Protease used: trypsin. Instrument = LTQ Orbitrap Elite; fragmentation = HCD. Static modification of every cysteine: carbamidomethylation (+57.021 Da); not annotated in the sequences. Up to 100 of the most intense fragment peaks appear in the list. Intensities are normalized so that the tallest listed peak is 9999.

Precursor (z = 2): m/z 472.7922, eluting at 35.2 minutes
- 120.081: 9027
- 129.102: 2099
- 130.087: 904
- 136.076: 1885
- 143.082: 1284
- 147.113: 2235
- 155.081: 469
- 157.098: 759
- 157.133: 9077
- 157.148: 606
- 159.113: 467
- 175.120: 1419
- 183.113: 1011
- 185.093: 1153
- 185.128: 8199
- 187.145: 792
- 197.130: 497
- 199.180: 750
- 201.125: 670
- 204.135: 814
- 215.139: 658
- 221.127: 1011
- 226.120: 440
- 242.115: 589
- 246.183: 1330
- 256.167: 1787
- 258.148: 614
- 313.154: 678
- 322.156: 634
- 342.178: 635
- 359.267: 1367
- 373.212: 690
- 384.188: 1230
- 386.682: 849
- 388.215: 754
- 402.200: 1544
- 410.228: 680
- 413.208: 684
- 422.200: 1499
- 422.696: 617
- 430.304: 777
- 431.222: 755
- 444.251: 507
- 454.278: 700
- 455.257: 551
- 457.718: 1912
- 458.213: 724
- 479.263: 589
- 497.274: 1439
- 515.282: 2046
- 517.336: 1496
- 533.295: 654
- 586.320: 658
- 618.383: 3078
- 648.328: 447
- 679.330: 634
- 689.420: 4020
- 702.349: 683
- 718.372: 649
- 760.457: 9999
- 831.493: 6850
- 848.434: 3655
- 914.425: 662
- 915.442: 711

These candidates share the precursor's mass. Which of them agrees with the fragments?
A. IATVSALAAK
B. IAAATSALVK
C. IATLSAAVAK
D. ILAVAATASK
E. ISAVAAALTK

IAAATSALVK (B). Matched b and y ions stand at 4 for A, 13 for B, 4 for C, 2 for D and 3 for E.

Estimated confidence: 0.99
Peak identities: 760.457 (y_8+) | 157.133 (a_2+) | 185.128 (b_2+) | 831.493 (y_9+) | 689.420 (y_7+) | 618.383 (y_6+) | 147.113 (y_1+) | 129.102 (y_1-H2O+) | 515.282 (b_6+) | 256.167 (b_3+) | 517.336 (y_5+) | 497.274 (b_6-H2O+) | 359.267 (y_3+) | 246.183 (y_2+) | 143.082 (int(AA)) | 130.087 (y_1-NH3+) | 430.304 (y_4+) | 373.212 (int(TSAL)) | 586.320 (b_7+)